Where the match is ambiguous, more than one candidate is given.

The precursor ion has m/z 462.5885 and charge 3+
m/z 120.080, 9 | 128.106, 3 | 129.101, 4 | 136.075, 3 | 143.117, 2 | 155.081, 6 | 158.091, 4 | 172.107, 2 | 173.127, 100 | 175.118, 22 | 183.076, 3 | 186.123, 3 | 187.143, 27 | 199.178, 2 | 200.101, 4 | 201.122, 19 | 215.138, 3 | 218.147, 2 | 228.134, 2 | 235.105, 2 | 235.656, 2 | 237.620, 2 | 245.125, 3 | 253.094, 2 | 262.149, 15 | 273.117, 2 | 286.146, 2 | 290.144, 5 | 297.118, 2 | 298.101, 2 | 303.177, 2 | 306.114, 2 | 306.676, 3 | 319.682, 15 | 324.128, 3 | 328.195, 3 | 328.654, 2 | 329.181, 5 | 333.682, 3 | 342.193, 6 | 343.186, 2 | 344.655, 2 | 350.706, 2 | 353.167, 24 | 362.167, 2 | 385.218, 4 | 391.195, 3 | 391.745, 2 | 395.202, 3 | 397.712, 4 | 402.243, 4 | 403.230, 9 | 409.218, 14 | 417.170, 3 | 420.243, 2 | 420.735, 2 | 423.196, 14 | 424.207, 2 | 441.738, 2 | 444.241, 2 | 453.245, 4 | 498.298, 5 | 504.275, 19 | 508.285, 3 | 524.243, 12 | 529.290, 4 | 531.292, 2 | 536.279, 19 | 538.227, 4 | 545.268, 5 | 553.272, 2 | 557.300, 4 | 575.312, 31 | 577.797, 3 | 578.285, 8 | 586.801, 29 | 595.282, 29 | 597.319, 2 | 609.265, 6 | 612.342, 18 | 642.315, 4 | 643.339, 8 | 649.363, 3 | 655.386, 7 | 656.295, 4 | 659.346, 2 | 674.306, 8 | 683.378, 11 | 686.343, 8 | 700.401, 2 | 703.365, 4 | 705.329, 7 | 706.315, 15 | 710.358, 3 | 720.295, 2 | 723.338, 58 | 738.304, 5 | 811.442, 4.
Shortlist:
  LRDLNAQATLDR - almost certain, 99%
Mods: none | Calculated mass: 1384.7423 Da | Explained intensity: 24% | Backbone bonds with an ion: 9 of 11 | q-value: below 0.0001 | Taxon: Caenorhabditis elegans | Order not shown by the fragments: L1-D3
Peak identities: 575.31 y5, 175.12 y1, 504.28 y4, 612.34 b5, 683.38 b6, 403.23 y3, 686.34 y6-NH3, 655.39 a6, 342.19 b6^2+, 498.30 b4, 290.14 y2, 397.71 b7-NH3^2+, 811.44 b7, 557.30 y5-H2O, 158.09 y1-NH3, 385.22 b3, 703.37 y6, 306.68 b5^2+, 333.68 b6-NH3^2+, 343.19 y6-H2O^2+, 441.74 b8^2+, 597.32 b11-H2O^2+, 273.12 y2-NH3

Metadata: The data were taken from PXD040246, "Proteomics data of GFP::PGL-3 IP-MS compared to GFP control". The sample was sourced from Caenorhabditis elegans. Immunoprecipitation-mass spectrometry was used to identify protein components of PGL granules in heat-stressed Caenorhabditis elegans embryos. GFP::PGL-3 was pulled down with GFP-Trap beads from extracts of embryos grown at 26 °C and compared with a GFP-only control pull-down. Sample details: material: embryos; treatment: heat stress (26 °C); extract: GFP-Trap immunoprecipitation. Digestion enzyme: trypsin. Precursors were fragmented using HCD; instrument: Orbitrap Exploris 480.